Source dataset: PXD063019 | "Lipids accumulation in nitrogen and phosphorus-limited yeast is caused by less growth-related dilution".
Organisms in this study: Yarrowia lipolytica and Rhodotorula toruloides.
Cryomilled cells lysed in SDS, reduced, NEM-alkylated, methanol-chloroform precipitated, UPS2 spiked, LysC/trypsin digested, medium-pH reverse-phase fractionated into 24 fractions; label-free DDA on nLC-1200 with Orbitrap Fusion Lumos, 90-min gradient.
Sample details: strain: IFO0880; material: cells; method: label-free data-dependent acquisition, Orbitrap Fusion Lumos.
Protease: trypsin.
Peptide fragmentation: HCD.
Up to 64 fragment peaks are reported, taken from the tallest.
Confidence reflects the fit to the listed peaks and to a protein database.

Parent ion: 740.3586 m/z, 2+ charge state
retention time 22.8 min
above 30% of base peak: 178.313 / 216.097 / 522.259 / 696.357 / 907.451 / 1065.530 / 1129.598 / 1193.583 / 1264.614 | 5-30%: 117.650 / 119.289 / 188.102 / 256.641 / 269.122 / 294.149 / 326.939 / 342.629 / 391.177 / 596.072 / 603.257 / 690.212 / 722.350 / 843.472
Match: NTAGAGTSQAVVEM[Oxidation]K (highly likely)
PTMs: oxidation on M14 | Chemical formula: C59H102N18O24S | Calculated mass: 1478.7035 Da | Precursor error: -0.6 ppm | Matched intensity: 50% | Bond coverage: 6 of 14 | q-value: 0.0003 | Measured neutral mass: 1478.703 Da
Peak assignments: y(12) = 1193.583, b(2) = 216.097, y(13) = 1264.614, y(10) = 1065.530, y(4) = 522.259, y(8) = 907.451, b(3)-18 = 269.122, y(2) = 294.149, a(2) = 188.102